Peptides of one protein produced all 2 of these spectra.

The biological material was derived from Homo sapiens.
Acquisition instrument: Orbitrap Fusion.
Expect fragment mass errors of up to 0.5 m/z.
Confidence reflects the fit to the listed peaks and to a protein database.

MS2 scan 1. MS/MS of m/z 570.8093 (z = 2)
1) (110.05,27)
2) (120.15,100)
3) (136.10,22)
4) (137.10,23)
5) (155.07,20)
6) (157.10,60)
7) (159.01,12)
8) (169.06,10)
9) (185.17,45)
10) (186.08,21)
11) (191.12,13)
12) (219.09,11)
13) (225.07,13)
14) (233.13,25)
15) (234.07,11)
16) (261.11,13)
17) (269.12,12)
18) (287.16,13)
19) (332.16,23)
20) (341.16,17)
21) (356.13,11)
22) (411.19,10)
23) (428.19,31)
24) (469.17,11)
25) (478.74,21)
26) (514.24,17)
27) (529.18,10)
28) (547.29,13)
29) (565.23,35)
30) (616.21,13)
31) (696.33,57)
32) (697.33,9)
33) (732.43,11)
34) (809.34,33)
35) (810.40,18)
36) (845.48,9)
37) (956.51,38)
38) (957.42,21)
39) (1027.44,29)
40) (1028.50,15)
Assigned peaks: 155.07 [y(1)]; 341.16 [y(2)]; 428.19 [y(3)]; 565.23 [y(4)]; 696.33 [y(5)]; 809.34 [y(6)]; 956.51 [y(7)]; 478.74 [y(7)++]; 1027.44 [y(8)]; 514.24 [y(8)++]; 185.17 [b(2)]; 332.16 [b(3)]; 137.10 [y(1)-H2O]; 411.19 [y(3)-NH3]; 547.29 [y(4)-H2O]; 157.10 [a(2)]; 110.05 [immonium H]; 120.15 [immonium F]; 159.01 [immonium W]; 697.33 [y(5) iso1]; 810.40 [y(6) iso1]; 957.42 [y(7) iso1]; 1028.50 [y(8) iso1]
Candidates, best first:
  LAFLMHSWK(+8.01) (99%)

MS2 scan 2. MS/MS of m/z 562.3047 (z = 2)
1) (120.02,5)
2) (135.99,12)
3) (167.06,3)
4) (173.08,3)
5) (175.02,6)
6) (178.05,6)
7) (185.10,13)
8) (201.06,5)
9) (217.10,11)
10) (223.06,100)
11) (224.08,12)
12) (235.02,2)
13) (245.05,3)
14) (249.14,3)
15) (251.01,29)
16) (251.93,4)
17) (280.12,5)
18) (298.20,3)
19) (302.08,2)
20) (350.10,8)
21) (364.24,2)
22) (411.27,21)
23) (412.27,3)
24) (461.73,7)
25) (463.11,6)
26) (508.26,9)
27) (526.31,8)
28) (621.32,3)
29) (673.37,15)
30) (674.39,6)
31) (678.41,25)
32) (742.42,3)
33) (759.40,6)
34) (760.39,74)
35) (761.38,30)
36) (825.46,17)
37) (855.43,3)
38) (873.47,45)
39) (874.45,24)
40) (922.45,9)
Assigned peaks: 185.10 [y(1)]; 298.20 [y(2)]; 411.27 [y(3)]; 526.31 [y(4)]; 673.37 [y(5)]; 760.39 [y(6)]; 873.47 [y(7)]; 251.01 [b(2)]; 364.24 [b(3)]; 167.06 [y(1)-H2O]; 280.12 [y(2)-H2O]; 508.26 [y(4)-H2O]; 742.42 [y(6)-H2O]; 855.43 [y(7)-H2O]; 922.45 [b(8)-NH3]; 223.06 [a(2)]; 120.02 [immonium F]; 135.99 [immonium Y]; 412.27 [y(3) iso1]; 674.39 [y(5) iso1]; 761.38 [y(6) iso1]; 874.45 [y(7) iso1]
Candidates, best first:
  SYISFDILR(+10.01) (99%)

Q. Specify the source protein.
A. Cysteine--tRNA ligase, cytoplasmic (CARS1, P49589).

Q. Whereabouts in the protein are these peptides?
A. SYISFDILR (70-78), LAFLMHSWK (431-439).

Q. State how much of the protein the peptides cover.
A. Of 748 residues, they cover 18 (2%).